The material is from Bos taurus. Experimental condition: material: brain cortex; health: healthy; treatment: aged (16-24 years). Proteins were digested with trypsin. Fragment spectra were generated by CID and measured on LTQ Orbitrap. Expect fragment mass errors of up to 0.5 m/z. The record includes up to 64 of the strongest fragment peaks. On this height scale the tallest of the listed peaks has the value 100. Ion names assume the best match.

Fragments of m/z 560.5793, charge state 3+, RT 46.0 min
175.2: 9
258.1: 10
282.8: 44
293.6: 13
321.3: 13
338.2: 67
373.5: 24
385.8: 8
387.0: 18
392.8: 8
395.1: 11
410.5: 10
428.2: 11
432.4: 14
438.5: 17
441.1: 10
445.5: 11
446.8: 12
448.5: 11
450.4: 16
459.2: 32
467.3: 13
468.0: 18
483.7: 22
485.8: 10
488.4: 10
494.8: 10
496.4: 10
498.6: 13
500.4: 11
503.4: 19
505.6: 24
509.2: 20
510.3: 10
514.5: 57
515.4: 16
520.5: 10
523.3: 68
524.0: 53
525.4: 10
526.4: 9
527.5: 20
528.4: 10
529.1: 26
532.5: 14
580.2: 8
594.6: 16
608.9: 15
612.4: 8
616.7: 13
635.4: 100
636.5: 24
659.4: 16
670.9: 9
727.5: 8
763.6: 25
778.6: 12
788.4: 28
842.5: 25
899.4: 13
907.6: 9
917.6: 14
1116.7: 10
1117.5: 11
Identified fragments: 175.2 y1; 282.8 y4^2+; 338.2 y2; 385.8 b7-18^2+; 446.8 y7^2+; 459.2 b8^2+; 467.3 y3; 514.5 b9-18^2+; 523.3 b9^2+; 635.4 y5; 636.5 y5 isotope; 659.4 b6; 763.6 y6; 788.4 b7; 899.4 b8-18; 917.6 b8; 1116.7 b10
Best hit: N(+0.98)GKDQDEEQAPEYR - probable
Modified residues: deamidation on N1; Molecular formula: C68H102N20O30; Theoretical neutral mass: 1678.7071 Da; Mass error: +5.4 ppm; Protein: Myelin-oligodendrocyte glycoprotein (MOG, P55803); Precursor neutral mass: 1678.716 Da